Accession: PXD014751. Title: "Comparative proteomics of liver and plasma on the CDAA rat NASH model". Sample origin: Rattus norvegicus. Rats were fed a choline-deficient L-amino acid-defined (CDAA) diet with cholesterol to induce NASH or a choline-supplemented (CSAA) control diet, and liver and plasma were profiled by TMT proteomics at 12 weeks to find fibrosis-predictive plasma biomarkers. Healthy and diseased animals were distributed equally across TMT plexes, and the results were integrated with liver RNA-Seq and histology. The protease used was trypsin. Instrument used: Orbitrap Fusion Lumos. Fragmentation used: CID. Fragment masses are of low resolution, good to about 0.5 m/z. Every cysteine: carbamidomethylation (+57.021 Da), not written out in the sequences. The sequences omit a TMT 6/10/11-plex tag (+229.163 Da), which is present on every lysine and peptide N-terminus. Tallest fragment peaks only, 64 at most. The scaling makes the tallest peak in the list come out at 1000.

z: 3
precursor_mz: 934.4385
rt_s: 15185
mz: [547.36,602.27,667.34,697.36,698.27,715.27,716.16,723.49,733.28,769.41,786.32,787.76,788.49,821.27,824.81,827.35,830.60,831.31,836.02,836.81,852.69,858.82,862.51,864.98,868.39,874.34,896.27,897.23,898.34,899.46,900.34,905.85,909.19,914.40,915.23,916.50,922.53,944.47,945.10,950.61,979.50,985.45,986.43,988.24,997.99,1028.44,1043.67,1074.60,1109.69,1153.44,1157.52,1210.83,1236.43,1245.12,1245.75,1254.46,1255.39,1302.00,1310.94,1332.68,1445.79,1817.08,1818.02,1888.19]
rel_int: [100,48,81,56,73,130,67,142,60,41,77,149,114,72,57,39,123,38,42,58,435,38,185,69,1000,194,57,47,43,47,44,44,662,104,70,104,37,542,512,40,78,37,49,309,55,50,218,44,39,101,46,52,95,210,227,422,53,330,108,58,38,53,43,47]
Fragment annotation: y6 at 698.27, y7 +E at 827.35, y8 +S at 914.40, y9 +A at 985.45, b3 +IGF at 547.36, b6 +PET at 874.34, b8 +AE at 1074.60, b10 +EE at 1332.68, b11 +L at 1445.79, b11^2 at 723.49, b12^2 +E at 787.76, b13^2 +E at 852.69, b14^2 +I at 909.19, b15^2 +A at 944.47, b16^2 +S at 988.24, b18^2 +EN at 1109.69, b19^2 +S at 1153.44, b21^2 +DS at 1254.46, b22^2 +I at 1310.94, y8-18 at 896.27, b17-18^2 at 1043.67, b21-18^2 at 1245.12, b22-18^2 at 1302.00, y8+i at 915.23
Peptide: IGFPETAEEELEEIASENSDSIY [fairly high]
Modifications: only the fixed ones
Elemental formula: C119[13C]4H186N25[15N]O48
Calculated monoisotopic mass: 2800.3017 Da
Precursor mass error: -2.9 ppm
Share of listed intensity explained: 52%
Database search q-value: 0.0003
Protein: Serine-threonine kinase receptor-associated protein (Strap, Q5XIG8)
Residues: 320-342
Residues whose order the peaks leave open: I1-F3, P4-T6, A7-E8, D20-S21